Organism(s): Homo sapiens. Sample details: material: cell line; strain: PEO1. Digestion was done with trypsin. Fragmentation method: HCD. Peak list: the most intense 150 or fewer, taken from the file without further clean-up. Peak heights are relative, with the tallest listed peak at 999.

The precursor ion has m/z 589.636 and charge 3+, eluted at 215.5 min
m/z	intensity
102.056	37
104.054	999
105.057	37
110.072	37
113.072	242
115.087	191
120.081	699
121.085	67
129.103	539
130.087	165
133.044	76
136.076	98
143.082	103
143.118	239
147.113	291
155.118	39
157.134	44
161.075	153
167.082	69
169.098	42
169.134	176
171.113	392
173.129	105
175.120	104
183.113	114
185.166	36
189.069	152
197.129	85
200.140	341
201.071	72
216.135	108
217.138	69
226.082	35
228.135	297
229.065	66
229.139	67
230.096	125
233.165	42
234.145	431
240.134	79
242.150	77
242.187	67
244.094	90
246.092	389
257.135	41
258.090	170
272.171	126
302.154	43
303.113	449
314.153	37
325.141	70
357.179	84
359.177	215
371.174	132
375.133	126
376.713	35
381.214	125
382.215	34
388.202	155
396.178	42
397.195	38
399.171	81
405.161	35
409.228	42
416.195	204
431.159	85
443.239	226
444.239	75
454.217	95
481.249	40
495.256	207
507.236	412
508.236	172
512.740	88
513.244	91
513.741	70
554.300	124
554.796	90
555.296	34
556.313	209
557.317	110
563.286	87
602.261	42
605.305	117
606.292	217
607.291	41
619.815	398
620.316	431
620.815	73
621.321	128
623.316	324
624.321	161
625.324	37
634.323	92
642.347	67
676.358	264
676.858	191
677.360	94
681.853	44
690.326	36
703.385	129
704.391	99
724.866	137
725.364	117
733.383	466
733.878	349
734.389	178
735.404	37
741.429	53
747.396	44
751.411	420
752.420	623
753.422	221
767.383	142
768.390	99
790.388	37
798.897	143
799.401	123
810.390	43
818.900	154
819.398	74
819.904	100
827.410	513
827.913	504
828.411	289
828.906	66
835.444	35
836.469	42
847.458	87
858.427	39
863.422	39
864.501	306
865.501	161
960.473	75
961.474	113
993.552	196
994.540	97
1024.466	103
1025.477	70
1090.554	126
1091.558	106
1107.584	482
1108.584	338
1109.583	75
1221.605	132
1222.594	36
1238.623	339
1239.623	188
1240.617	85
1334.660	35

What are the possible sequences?
LGMNLMNELKQNFSK
Confidence: high

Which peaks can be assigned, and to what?
- imm. E, 102.056
- imm. M, 104.054
- imm. M 13C, 105.057
- imm. F, 120.081
- imm. F 13C, 121.085
- y1-H2O, 129.103
- y1-NH3, 130.087
- a2, 143.118
- y1, 147.113
- GM-CO internal, 161.075
- b2, 171.113
- GM internal, 189.069
- NL-CO internal, 200.140
- y2-H2O, 216.135
- NE-H2O internal, 226.082
- NL internal, 228.135
- NL internal 13C, 229.139
- y2, 234.145
- LK internal, 242.187
- NE internal, 244.094
- MN internal, 246.092
- b3, 302.154
- GMN internal, 303.113
- NEL internal, 357.179
- MNL internal, 359.177
- MNE internal, 375.133
- y3, 381.214
- y3 13C, 382.215
- a4, 388.202
- b4-NH3, 399.171
- b4, 416.195
- y4, 495.256
- y9 2+, 554.300
- y9 2+ 13C, 554.796
- y9 2+ 13C2, 555.296
- y5-H2O, 605.305
- y5-NH3, 606.292
- y5-NH3 13C, 607.291
- y10 2+, 619.815
- y10 2+ 13C, 620.316
- y10 2+ 13C2, 620.815
- y5, 623.316
- y5 13C, 624.321
- y5 13C2, 625.324
- y11 2+, 676.358
- y11 2+ 13C, 676.858
- y11 2+ 13C2, 677.360
- y12-NH3 2+, 724.866
- y12-NH3 2+ 13C, 725.364
- y12 2+, 733.383
- y12 2+ 13C, 733.878
- y6, 751.411
- b13 2+, 767.383
- y13-NH3 2+, 790.388
- y13 2+, 798.897
- y13 2+ 13C, 799.401
- y14-NH3 2+, 818.900
- y14-NH3 2+ 13C, 819.398
- y14-NH3 2+ 13C2, 819.904
- y14 2+, 827.410
- y14 2+ 13C, 827.913
- y14 2+ 13C2, 828.411
- y14 2+ 13C3, 828.906
- y7, 864.501
- y7 13C, 865.501
- y9-NH3, 1090.554
- y9-NH3 13C, 1091.558
- y9, 1107.584
- y9 13C, 1108.584
- y9 13C2, 1109.583
- y10-NH3, 1221.605
- y10, 1238.623
- y10 13C, 1239.623
- y10 13C2, 1240.617

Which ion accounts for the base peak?
Ion imm. M is the peak at m/z 104.054: the immonium ion of methionine.

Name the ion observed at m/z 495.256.
The ion y4 gives the peak at m/z 495.256; it corresponds to the last 4 residues (NFSK), charge 1+.